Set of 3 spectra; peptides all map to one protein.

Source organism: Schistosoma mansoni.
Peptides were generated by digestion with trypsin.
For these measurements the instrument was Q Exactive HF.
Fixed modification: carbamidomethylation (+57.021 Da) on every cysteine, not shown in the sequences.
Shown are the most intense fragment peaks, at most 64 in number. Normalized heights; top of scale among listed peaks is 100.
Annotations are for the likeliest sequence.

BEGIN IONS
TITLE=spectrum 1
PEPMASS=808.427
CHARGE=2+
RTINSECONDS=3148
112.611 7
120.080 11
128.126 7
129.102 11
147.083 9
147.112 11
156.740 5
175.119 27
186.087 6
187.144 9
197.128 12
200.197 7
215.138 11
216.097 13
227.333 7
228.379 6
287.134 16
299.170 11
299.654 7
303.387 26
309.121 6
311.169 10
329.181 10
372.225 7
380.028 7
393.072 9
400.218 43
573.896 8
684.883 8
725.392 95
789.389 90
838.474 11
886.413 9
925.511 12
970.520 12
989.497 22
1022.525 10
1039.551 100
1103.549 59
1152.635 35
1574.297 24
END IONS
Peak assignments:
175.12 y1
187.14 a2
197.13 b2-H2O
215.14 b2
287.13 y2-NH3
299.17 NAI internal
311.17 b3-H2O
329.18 b3
372.23 a4
400.22 b4
725.39 y6-CH4SO
789.39 y6
838.47 y7-CH4SO
925.51 y8-CH4SO
989.50 y8
1039.55 y9-CH4SO
1103.55 y9
1152.64 y10-CH4SO
Potential peptides:
1. LTNAINSLPQLM[Oxidation]ER (0.99)

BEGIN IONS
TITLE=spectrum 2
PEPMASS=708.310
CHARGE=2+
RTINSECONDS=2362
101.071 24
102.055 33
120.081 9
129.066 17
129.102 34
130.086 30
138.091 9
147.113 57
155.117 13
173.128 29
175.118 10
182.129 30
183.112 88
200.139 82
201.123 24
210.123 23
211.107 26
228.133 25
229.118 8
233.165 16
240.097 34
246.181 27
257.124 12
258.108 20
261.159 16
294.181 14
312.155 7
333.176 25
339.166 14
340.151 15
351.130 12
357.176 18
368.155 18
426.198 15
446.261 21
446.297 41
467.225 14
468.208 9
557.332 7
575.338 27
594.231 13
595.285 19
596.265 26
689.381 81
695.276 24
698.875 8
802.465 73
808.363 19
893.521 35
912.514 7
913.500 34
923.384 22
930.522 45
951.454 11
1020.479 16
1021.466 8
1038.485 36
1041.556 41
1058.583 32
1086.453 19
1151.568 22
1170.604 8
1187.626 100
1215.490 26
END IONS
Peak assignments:
102.06 Imm-E
173.13 a2
175.12 y1
183.11 b2-H2O
201.12 b2
312.16 b3-H2O
594.23 y5
695.28 y6
808.36 y7
923.38 y8
1086.45 y9
1215.49 y10
Potential peptides:
1. TVEYDLTGSCDR (0.99)
Probably mixed in: QVEQQLNESLVK/2 at m/z 707.88, with y1 147.11, b2 228.13, y2 246.18, b3 357.18, y4 446.30, y5 575.34, y6 689.38, y7 802.47, y8 930.52, y9 1058.58, y10 1187.63

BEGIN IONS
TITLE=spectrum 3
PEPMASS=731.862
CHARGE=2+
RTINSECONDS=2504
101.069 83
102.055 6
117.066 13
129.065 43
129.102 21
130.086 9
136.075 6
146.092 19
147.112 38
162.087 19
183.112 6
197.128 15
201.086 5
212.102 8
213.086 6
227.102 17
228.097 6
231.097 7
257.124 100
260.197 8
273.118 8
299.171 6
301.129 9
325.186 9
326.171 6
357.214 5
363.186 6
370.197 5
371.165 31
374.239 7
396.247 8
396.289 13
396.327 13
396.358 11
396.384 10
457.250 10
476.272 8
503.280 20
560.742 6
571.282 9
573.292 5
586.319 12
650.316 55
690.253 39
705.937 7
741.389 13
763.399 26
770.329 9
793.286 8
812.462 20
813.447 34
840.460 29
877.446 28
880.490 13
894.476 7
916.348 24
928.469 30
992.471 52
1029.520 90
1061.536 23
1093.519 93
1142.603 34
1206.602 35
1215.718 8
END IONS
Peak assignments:
101.07 a2
102.06 Imm-E
129.07 b2
129.10 y1-H2O
130.09 y1-NH3
147.11 y1
257.12 b3
260.20 y2
299.17 GQL internal
357.21 y3-NH3
374.24 y3
503.28 y4
586.32 y5-CH4SO
650.32 y5
763.40 y6
813.45 y7-CH4SO
877.45 y7
928.47 y8-CH4SO
992.47 y8
1029.52 y9-CH4SO
1093.52 y9
1142.60 y10-CH4SO
1206.60 y10
Potential peptides:
1. AGQLTDNIM[Oxidation]ENIK (0.99)

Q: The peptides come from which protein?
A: Sly1-related (A0A3Q0KII1).

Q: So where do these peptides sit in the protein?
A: TVEYDLTGSCDR (328-339), LTNAINSLPQLMER (402-415), AGQLTDNIMENIK (556-568).

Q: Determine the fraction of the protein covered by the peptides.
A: 5% coverage, from 39 of 741 residues.